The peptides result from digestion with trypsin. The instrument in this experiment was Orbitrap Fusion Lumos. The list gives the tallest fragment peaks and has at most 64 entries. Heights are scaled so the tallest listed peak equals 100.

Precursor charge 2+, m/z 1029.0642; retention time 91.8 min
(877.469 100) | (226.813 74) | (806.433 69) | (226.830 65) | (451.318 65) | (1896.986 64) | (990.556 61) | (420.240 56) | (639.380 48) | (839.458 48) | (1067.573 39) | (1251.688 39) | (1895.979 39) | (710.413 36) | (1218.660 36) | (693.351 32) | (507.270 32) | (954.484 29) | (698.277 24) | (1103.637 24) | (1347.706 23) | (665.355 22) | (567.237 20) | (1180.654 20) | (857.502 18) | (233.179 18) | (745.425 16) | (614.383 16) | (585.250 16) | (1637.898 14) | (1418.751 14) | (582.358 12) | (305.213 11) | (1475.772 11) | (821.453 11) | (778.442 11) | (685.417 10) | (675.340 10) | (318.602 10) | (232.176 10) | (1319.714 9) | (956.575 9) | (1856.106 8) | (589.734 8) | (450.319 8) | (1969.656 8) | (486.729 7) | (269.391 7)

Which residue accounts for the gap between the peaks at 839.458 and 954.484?
The gap comes to 115.026. The residue that fits is aspartate (D), residue mass 115.027.

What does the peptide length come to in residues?
Peptide length = 13 residues.

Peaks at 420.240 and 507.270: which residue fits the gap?
The residue matching the gap of 87.030 is serine (S), residue mass 87.032.

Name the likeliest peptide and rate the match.
(tmtpro)-DSWLALLDEAGMK(tmtpro)
ID confidence: confident, 99%

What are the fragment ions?
451.318 → y(1)
582.358 → y(2)
639.380 → y(3)
710.413 → y(4)
839.458 → y(5)
954.484 → y(6)
1067.573 → y(7)
1180.654 → y(8)
1251.688 → y(9)
420.240 → b(1)
507.270 → b(2)
693.351 → b(3)
806.433 → b(4)
877.469 → b(5)
990.556 → b(6)
1103.637 → b(7)
1218.660 → b(8)
1347.706 → b(9)
1418.751 → b(10)
1475.772 → b(11)
821.453 → y(5)-H2O
675.340 → b(3)-H2O
665.355 → a(3)
778.442 → a(4)
1319.714 → a(9)
305.213 → cleaved tag

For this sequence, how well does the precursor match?
The theoretical value, m/z 1029.0653, yields a relative error of -1.1 ppm.

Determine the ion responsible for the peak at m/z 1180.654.
Ion: y(8). m/z: 1180.654. Corresponds to the last 8 residues (LLDEAGMK), charge 1+.

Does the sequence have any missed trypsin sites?
No, none.

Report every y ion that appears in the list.
y1, y2, y3, y4, y5, y6, y7, y8 and y9.